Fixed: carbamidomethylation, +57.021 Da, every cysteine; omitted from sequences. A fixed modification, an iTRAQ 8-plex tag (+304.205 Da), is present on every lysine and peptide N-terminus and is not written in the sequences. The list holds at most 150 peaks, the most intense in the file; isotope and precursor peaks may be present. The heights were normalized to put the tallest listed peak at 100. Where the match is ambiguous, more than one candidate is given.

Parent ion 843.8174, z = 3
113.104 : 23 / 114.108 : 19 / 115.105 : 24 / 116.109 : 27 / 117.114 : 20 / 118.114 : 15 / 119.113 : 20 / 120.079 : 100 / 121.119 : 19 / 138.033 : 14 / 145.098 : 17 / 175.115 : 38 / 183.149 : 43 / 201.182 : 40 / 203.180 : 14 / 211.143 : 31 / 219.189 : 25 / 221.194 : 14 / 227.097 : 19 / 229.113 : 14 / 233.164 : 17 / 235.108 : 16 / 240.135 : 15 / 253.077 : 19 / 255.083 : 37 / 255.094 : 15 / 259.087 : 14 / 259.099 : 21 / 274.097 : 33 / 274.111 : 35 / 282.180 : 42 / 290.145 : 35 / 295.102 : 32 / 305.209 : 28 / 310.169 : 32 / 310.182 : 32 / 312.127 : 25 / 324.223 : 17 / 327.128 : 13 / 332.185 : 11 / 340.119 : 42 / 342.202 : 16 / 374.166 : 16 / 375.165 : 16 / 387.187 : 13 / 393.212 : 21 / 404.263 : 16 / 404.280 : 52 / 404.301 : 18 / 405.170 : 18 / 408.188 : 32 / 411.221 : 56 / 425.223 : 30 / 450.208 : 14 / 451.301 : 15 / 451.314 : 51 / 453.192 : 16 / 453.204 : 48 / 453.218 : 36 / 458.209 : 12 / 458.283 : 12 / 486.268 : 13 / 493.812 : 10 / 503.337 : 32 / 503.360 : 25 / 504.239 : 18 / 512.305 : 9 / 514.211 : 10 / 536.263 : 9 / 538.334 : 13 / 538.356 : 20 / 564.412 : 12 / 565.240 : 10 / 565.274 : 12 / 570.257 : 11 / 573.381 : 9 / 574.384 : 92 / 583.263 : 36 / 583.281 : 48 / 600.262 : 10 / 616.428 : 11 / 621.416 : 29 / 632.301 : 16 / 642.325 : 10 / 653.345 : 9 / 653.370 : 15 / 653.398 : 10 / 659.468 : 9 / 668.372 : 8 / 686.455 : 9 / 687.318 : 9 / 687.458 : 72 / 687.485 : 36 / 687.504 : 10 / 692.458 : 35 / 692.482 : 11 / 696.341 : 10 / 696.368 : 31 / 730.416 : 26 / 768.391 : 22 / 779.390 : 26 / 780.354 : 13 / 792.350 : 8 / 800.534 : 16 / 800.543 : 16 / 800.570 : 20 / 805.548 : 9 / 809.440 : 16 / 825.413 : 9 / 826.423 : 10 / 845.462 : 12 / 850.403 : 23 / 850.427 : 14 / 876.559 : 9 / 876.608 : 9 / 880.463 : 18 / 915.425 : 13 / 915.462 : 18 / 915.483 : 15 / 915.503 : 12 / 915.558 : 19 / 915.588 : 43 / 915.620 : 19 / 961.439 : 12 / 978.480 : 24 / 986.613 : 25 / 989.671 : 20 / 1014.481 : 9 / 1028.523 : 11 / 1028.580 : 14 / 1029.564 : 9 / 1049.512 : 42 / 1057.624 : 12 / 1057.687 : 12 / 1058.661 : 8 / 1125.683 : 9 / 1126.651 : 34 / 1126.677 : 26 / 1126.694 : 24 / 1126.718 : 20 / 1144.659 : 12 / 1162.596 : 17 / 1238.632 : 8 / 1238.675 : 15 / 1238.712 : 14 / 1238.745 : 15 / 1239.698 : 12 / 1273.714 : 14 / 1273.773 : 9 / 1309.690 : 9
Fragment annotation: 113.104 reporter ion | 114.108 reporter ion | 115.105 reporter ion | 116.109 reporter ion | 117.114 reporter ion | 118.114 reporter ion | 119.113 reporter ion | 121.119 reporter ion | 305.209 intact tag | 404.280 b1 | 451.314 y1 | 503.337 b2 | 538.356 y2 | 574.384 b3 | 653.370 y3 | 659.468 a4 | 687.458 b4 | 768.391 y4 | 800.543 b5 | 915.483 y5 | 915.588 b6 | 986.613 b7 | 1126.677 b9-H2O | 1238.712 y8 | 1273.714 b10-H2O
Plausible peptides:
  VVALLDAASFPILFDN(+0.98)SK	0.99
Modified residues: deamidation on N16
Molecular formula: C104[13C]14H189N25[15N]2O33
Error: -1.9 ppm
Explained intensity: 23%
Bond coverage: 13 of 17
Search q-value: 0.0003
Source protein: Allene oxide synthase (Ahy_B03g068169, A0A445A908)

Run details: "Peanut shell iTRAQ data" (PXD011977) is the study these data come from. The analysed material came from Arachis hypogaea. Recorded for this sample: run type: fraction series; material: shell; extract: high-pH reversed-phase peptide fraction; itraq channels: mixed treatment conditions. Peptides were generated by digestion with trypsin. These spectra were measured on TripleTOF 5600.